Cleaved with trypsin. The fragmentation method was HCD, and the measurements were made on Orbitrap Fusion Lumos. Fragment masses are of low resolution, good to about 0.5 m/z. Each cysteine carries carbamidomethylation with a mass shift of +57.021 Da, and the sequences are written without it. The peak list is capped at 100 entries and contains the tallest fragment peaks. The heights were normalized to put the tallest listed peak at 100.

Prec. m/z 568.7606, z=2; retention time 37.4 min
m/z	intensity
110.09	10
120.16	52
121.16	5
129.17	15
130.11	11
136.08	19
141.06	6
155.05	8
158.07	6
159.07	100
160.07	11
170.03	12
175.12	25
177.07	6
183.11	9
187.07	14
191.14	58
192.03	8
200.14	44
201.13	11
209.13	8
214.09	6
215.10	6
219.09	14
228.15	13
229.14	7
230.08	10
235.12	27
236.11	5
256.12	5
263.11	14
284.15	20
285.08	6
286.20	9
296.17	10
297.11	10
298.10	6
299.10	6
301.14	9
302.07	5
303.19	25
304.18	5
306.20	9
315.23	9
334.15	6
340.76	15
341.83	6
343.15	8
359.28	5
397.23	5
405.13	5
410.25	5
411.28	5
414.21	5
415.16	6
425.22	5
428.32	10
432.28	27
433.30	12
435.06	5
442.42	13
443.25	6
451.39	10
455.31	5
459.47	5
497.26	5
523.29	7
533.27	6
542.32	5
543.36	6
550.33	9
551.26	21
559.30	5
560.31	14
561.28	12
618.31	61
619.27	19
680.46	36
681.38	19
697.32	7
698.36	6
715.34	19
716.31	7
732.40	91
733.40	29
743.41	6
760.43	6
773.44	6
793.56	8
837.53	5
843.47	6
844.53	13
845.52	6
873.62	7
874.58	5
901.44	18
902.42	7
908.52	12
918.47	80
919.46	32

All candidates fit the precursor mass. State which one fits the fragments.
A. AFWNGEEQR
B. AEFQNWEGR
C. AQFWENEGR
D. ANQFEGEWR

Answer A: AFWNGEEQR. Tally of matched b and y ions: 11 for A, 3 for B, 3 for C and 2 for D.

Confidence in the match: 0.99
Fragment ions:
120.16: Imm-F
158.07: y(1)-NH3
159.07: Imm-W
175.12: y(1)
191.14: a(2)
219.09: b(2)
286.20: y(2)-NH3
303.19: y(2)
405.13: b(3)
414.21: y(3)-H2O
432.28: y(3)
533.27: y(8)++
543.36: y(4)-H2O
559.30: b(5)-NH3
561.28: y(4)
618.31: y(5)
619.27: y(5) isotope
715.34: y(6)-NH3
716.31: y(6)-NH3 isotope
732.40: y(6)
733.40: y(6) isotope
901.44: y(7)-NH3
902.42: y(7)-NH3 isotope
918.47: y(7)
919.46: y(7) isotope